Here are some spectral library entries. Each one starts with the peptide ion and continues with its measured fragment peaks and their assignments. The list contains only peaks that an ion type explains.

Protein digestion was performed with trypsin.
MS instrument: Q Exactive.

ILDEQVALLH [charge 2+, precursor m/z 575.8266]
156.077 999 y1+
199.180 996 a2+
227.175 223 b2+
251.150 130 y2-H2O+
269.161 410 y2+
284.196 114 internal-VAL
342.202 149 b3+
373.135 285 internal-DEQ
382.247 162 y3+
453.284 217 y4+
472.204 188 internal-DEQV
Match probability: 99%

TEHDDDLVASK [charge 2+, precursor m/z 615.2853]
129.102 999 y1-H2O+
130.086 332 y1-NH3+
147.113 458 y1+
203.102 258 a2+
216.136 243 y2-H2O+
234.145 659 y2+
253.093 211 internal-HD
305.182 484 y3+
346.088 181 internal-DDD
350.147 130 b3-H2O+
500.241 448 y9++
713.234 259 b6+
826.321 251 b7+
Match probability: 99%

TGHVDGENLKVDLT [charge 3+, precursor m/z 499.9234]
120.065 928 y1+
141.066 269 b2-H2O+
159.076 314 b2+
278.124 144 b3-H2O+
296.135 999 b3+
343.199 111 internal-KVD
367.208 135 a4+
395.204 267 b4+
456.281 121 internal-LKVD
510.233 210 b5+
567.250 143 b6+
696.294 198 b7+
810.336 287 b8+
923.420 252 b9+
Match probability: 99%